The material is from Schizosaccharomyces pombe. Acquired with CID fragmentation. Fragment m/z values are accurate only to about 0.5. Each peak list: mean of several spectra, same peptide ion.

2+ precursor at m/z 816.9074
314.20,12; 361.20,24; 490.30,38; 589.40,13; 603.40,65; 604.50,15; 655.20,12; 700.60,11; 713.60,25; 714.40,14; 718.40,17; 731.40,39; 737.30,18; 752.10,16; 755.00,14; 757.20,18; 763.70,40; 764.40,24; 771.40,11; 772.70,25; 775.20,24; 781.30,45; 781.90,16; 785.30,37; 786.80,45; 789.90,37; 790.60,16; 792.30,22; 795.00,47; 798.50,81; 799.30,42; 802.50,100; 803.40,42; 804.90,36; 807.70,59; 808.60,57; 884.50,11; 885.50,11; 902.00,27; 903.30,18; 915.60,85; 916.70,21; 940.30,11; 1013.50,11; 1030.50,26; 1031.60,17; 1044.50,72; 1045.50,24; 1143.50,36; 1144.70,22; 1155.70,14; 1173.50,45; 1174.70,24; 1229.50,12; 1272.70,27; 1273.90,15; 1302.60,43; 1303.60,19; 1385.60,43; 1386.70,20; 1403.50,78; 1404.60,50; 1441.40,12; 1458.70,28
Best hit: TKTEEELAQIEADR
Posterior probability: 0.99
Calculated monoisotopic mass: 1631.8002 Da
From protein: Probable nucleolar complex protein 14 (nop14, O43051)
Position in protein: 293-306
Matched peaks:
- y3, 361.20
- y4, 490.30
- y5, 603.40
- y6, 731.40
- y7, 802.50
- y8, 915.60
- y9, 1044.50
- y10, 1173.50
- y11, 1302.60
- y12, 1403.50
- b5, 589.40
- b6, 718.40
- b9, 1030.50
- b10, 1143.50
- b11, 1272.70
- b13, 1458.70
- b3-NH3, 314.20
- b8-H2O, 884.50
- b9-NH3, 1013.50
- prec-H2O²⁺, 807.70
- y5 M+1, 604.50
- y7 M+1, 803.40
- y8 M+1, 916.70
- b9 M+1, 1031.60
- y9 M+1, 1045.50
- b10 M+1, 1144.70
- y10 M+1, 1174.70
- y11 M+1, 1303.60
- y12 M+1, 1404.60